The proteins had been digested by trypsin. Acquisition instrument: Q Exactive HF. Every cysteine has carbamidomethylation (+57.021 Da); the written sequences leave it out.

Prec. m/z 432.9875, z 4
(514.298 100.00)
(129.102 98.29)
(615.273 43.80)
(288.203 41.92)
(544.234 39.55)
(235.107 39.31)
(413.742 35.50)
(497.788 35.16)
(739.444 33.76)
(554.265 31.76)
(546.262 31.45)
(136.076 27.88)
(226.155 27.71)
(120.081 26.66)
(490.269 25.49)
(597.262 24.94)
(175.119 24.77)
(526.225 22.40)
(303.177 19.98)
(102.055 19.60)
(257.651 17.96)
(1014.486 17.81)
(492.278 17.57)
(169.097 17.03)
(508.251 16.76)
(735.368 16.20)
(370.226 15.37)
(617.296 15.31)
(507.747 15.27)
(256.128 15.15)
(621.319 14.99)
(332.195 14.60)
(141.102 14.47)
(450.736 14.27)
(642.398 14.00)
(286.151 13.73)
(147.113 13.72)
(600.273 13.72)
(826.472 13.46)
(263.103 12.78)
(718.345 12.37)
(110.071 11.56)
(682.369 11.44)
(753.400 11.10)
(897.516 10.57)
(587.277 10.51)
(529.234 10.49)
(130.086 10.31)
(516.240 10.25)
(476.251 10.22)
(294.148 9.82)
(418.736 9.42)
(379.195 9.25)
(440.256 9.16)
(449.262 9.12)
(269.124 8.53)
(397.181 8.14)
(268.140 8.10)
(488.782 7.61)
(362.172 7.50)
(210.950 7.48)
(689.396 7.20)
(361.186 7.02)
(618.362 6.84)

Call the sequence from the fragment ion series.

Taking the precursor at m/z 432.9875 with its charge of 4+, we get a neutral mass of 1727.921 Da.

y ladder from the C-terminus, baseline water + proton = 19.018:
y1 175.119: +156.101 = R
y2 288.203: +113.084 = L/I
y4 514.298: +226.095 = a gap that fits E + P (order open)
y5 642.398: +128.100 = K
y6 739.444: +97.046 = P
y7 826.472: +87.028 = S
y8 897.516: +71.044 = A
Remainder from the last y ion to MH+: 831.41 = an unresolved gap

We read the b series from the N-terminus, starting from a proton (1.007):
b? 379.195: +378.188 = an unresolved gap
b? 492.278: +113.083 = L/I
b? 621.319: +129.041 = E
b? 735.368: +114.049 = N

Given the precursor mass, the b ion at 735.368 and the y ion at 897.516 break bonds that are 97.05 apart: P

These steps get as far as [378.188 Da]LENPASPK[226.095 Da]LR, leaving the gaps open. I and L are not distinguished.

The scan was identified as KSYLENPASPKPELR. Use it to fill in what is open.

KSY accounts for the 378.188 gap (calc. 378.190).
PE accounts for the 226.095 gap (calc. 226.095).
Its calculated mass is 1727.921 Da, and the precursor gives 1727.921.

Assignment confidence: 99%
Matched peaks: 175.119: y1; 288.203: y2; 514.298: y4; 257.651: y4 2+; 642.398: y5; 739.444: y6; 370.226: y6 2+; 826.472: y7; 413.742: y7 2+; 897.516: y8; 449.262: y8 2+; 497.788: y9 2+; 332.195: y9 3+; 379.195: b3; 492.278: b4; 621.319: b5; 735.368: b6; 440.256: y8-H2O 2+; 488.782: y9-H2O 2+; 361.186: b3-H2O; 362.172: b3-NH3; 718.345: b6-NH3; 256.128: internal PAS; 102.055: imm. E; 136.076: imm. Y